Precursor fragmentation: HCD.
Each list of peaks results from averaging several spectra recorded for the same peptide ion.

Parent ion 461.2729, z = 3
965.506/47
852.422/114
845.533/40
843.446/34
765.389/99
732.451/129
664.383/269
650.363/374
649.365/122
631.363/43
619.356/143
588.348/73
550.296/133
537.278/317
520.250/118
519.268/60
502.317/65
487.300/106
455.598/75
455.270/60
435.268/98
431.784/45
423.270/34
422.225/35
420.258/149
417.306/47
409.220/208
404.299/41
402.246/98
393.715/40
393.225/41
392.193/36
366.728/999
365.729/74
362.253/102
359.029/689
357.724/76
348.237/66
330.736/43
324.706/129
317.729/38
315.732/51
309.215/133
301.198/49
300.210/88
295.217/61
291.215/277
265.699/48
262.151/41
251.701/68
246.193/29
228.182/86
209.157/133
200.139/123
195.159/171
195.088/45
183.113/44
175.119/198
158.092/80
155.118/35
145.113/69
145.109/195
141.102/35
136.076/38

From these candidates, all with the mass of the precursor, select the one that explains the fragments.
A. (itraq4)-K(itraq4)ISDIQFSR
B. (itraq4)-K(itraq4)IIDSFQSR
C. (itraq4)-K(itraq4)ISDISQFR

Candidate A, (itraq4)-K(itraq4)ISDIQFSR.

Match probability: 0.99
Ion assignments: 175.119 (y1 +R), 262.151 (y2 +S), 409.220 (y3 +F), 537.278 (y4 +Q), 650.363 (y5 +I), 765.389 (y6 +D), 852.422 (y7 +S), 965.506 (y8 +I), 417.306 (b1 +(itraq4)-K(itraq4)), 209.157 (b1++), 265.699 (b2++ +I), 309.215 (b3++ +S), 732.451 (b4 +D), 366.728 (b4++), 845.533 (b5 +I), 423.270 (b5++), 487.300 (b6++ +Q), 158.092 (y1-NH3), 392.193 (y3-NH3), 519.268 (y4-H2O), 520.250 (y4-NH3), 300.210 (b3-H2O++), 357.724 (b4-H2O++), 455.270 (precursor-H2O+++), 455.598 (precursor-NH3+++), 145.109 (whole tag)